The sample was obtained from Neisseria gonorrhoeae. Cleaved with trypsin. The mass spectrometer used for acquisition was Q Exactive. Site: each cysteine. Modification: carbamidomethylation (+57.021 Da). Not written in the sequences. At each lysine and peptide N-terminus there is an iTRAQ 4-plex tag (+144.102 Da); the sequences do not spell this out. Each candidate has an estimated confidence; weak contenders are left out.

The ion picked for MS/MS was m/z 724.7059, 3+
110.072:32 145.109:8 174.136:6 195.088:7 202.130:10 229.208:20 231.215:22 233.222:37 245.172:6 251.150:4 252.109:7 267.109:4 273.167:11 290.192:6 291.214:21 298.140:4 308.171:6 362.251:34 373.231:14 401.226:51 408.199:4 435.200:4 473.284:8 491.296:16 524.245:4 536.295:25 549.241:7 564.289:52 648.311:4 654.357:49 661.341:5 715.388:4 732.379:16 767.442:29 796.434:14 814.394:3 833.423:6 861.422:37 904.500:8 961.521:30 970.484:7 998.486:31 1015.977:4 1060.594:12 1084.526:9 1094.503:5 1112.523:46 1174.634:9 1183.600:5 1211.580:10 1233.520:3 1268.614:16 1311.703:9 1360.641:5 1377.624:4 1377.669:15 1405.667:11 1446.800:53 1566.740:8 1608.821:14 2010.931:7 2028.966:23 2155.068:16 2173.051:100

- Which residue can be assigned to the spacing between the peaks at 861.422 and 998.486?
  Gap of 137.064 observed, consistent with residue mass 137.059 for histidine (H).

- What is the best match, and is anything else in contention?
  GAQYPAEHNVGHLYEAK (prob. 99%)

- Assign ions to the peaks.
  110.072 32 imm. H
145.109 8 intact tag
174.136 6 a1
195.088 7 int(GH)
202.130 10 b1
229.208 20 unknown
231.215 22 unknown
233.222 37 unknown
245.172 6 a2
251.150 4 int(HL)
252.109 7 int(HN)
267.109 4 int(EH)
273.167 11 b2
290.192 6 unknown
291.214 21 y1
298.140 4 int(PAE)
308.171 6 int(GHL)
362.251 34 y2
373.231 14 a3
401.226 51 b3
408.199 4 int(HNVG)
435.200 4 int(PAEH)
473.284 8 y3-H2O
491.296 16 y3
524.245 4 unknown
536.295 25 a4
549.241 7 int(PAEHN)
564.289 52 b4
648.311 4 int(PAEHNV)
654.357 49 y4
661.341 5 b5
715.388 4 unknown
732.379 16 b6
767.442 29 y5
796.434 14 unknown
814.394 3 unknown
833.423 6 a7
861.422 37 b7
904.500 8 y6
961.521 30 y7
970.484 7 a8
998.486 31 b8
1015.977 4 unknown
1060.594 12 y8
1084.526 9 a9
1094.503 5 b9-H2O
1112.523 46 b9
1174.634 9 y9
1183.600 5 a10
1211.580 10 b10
1233.520 3 unknown
1268.614 16 b11
1311.703 9 unknown
1360.641 5 unknown
1377.624 4 unknown
1377.669 15 a12
1405.667 11 b12
1446.800 53 unknown
1566.740 8 unknown
1608.821 14 y13
2010.931 7 unknown
2028.966 23 unknown
2155.068 16 unknown
2173.051 100 unknown

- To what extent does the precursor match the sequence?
  theoretical_mz=724.7074; error=-2.1 ppm.

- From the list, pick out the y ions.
  y1, y2, y3, y4, y5, y6, y7, y8, y9 and y13.

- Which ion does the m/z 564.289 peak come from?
  The m/z 564.289 peak is b4, meaning the first 4 residues (GAQY), charge 1+.

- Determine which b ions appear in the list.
  b1, b2, b3, b4, b5, b6, b7, b8, b9, b10, b11 and b12.